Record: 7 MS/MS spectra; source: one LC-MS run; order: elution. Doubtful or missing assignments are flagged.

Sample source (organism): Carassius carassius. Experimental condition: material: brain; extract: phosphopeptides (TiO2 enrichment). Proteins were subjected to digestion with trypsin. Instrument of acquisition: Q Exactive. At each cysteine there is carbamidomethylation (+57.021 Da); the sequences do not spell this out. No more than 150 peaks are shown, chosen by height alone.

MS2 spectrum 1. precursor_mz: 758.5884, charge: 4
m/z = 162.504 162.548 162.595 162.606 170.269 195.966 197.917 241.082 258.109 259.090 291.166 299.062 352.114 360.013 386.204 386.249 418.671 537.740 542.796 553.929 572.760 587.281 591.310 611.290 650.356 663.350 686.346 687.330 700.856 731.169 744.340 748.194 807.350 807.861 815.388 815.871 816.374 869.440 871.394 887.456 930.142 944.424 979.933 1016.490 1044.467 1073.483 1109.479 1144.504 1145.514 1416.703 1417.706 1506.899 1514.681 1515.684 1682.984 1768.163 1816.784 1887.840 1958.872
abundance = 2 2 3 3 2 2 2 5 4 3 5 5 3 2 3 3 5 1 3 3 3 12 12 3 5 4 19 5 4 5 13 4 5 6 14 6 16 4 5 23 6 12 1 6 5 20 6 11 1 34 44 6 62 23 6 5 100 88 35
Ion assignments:
mz,ion
291.166,y3 +SGK
591.310,y6 +GKD
887.456,y9 +PQA
1016.490,y10 +E
687.330,y13^2 +QND
815.871,y15^2 +QE
1816.784,y17 +GE
1887.840,y18 +A
1958.872,y19 +A
979.933,y19^2
1044.467,y20^2 +E
386.204,b4
587.281,b7 +SGG
686.346,b8 +V
815.388,b9 +E
944.424,b10 +E
1073.483,b11 +E
1144.504,b12 +A
572.760,b12^2
869.440,y9-18
807.350,y15-17^2
871.394,y16-18^2
258.109,EQ internal
1145.514,b12 iso1
Proposed peptide: KAADSGGVEEEAAGEQEQNDEPQAGKDSGK
Confidence: strong, 90%
Calculated monoisotopic mass: 3030.3286 Da
Cleavages seen: 14 of 29

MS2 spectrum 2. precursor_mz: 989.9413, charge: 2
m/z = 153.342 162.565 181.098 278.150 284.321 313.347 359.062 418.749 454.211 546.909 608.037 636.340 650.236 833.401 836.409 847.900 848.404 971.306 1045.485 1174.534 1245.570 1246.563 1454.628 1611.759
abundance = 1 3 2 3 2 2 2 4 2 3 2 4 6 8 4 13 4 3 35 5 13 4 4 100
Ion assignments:
mz,ion
833.401,y8
1045.485,y10 +PD
1174.534,y11 +E
1245.570,y12 +A
1611.759,y16
847.900,y17-98^2
636.340,b7-98
836.409,b9-98
848.404,y17-98^2 iso1
1246.563,y12 iso1
Proposed peptide: SVT[Phospho]PPTAAEPDTTQSGPSR
Confidence: moderate, 80%
Lower-ranked matches: S[Phospho]VTPPTAAEPDTTQSGPSR, very weak, 10%
These differ only in where the modification sits.

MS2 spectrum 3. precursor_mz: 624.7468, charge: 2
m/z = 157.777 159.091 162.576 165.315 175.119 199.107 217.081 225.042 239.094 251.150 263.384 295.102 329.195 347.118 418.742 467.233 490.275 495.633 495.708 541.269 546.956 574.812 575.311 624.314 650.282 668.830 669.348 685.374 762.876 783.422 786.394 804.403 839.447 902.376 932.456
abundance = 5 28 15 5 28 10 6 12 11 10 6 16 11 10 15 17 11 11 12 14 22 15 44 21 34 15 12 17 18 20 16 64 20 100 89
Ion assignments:
mz,ion
175.119,y1 +R
329.195,y3 +GP
541.269,y5 +PD
902.376,y8 +PPS[Phospho]
347.118,b2 +WC
804.403,y8-98
159.091,Imm-W
Proposed peptide: WCPPS[Phospho]PDGPR
Confidence: strong, 90%
Calculated monoisotopic mass: 1247.4795 Da
Cleavages seen: 4 of 9

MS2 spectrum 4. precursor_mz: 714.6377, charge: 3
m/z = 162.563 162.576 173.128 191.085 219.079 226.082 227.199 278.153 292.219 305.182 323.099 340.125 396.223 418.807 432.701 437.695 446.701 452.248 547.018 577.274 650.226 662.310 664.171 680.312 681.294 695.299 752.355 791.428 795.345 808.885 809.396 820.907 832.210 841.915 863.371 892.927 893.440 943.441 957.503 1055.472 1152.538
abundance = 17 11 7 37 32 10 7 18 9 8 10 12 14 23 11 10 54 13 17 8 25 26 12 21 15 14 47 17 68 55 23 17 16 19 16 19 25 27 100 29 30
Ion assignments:
mz,ion
305.182,y3 +ASK
452.248,y4 +F
791.428,y7 +PEI
396.223,y7^2
1055.472,y9 +PS[Phospho]
1152.538,y10 +P
219.079,b2 +SM
957.503,y9-98
795.345,b8-98
446.701,b9-98^2
191.085,a2
Proposed peptide: SMSPHSVS[Phospho]PPPS[Phospho]PEIFASK
Confidence: weak, 55%
Lower-ranked matches: SMS[Phospho]PHSVSPPPS[Phospho]PEIFASK, very weak, 25%; SMSPHS[Phospho]VSPPPS[Phospho]PEIFASK, very weak, 10%
These differ only in where the modification sits.

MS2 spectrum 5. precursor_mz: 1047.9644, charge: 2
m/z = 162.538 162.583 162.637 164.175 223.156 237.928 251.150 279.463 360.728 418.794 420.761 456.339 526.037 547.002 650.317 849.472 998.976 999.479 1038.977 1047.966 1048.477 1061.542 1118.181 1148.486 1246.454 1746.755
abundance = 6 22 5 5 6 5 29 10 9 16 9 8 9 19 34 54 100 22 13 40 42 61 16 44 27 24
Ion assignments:
mz,ion
849.472,y7
1061.542,y9 +PD
251.150,b2 +HL
1246.454,b11
1148.486,b11-98
223.156,a2
998.976,prec-98^2
1038.977,prec-18^2
1047.966,prec^2
999.479,prec-98^2 iso1
1048.477,prec^2 iso1
Proposed peptide: HLGS[Phospho]LSEDDPDPDTLYLK
Confidence: very weak, 30%
Lower-ranked matches: HLGSLS[Phospho]EDDPDPDTLYLK, very weak, 30%
These differ only in where the modification sits.

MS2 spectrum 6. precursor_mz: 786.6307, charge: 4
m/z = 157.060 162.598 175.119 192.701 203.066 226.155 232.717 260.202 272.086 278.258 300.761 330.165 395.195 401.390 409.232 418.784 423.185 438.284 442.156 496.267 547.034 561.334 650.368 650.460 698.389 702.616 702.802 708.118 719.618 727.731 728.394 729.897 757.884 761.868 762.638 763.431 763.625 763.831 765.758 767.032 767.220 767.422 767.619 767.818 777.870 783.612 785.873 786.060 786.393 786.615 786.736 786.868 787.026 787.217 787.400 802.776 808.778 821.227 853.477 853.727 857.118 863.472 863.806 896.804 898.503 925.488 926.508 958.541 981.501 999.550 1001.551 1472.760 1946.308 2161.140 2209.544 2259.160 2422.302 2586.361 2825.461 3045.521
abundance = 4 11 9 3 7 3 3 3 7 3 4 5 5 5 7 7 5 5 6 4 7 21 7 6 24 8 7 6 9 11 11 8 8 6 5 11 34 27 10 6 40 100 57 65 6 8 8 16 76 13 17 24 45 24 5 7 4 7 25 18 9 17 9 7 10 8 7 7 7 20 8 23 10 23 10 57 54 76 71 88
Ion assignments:
mz,ion
175.119,y1 +R
561.334,y5
698.389,y6 +H
898.503,y8 +SL
999.550,y9 +T
729.897,y13^2
926.508,y16^2 +KQH
727.731,y19^3 +DTI
203.066,b2 +SD
272.086,b3-18
Proposed peptide: SDSSTY[Phospho]ELDTIKQHQAFLTSLHSSVLR
Confidence: weak, 50%
Lower-ranked matches: SDS[Phospho]STYELDTIKQHQAFLTSLHSSVLR, very weak, 20%; SDSS[Phospho]TYELDTIKQHQAFLTSLHSSVLR, very weak, 10%; SDSST[Phospho]YELDTIKQHQAFLTSLHSSVLR, very weak, 5%
These differ only in where the modification sits.

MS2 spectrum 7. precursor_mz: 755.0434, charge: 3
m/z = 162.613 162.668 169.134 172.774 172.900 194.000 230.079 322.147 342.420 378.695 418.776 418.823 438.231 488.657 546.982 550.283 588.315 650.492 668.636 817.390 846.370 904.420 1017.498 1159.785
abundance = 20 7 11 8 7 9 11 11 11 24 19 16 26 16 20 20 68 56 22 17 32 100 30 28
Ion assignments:
mz,ion
588.315,y5
817.390,y7 +ND
904.420,y8 +S
1017.498,y9 +I
322.147,b5^2
378.695,b6^2 +L
550.283,b9-18^2
230.079,ND internal
Proposed peptide: KS[Phospho]PIHLFLTEISNDPVNMK
Confidence: strong, 90%
Calculated monoisotopic mass: 2262.1120 Da
Cleavages seen: 6 of 18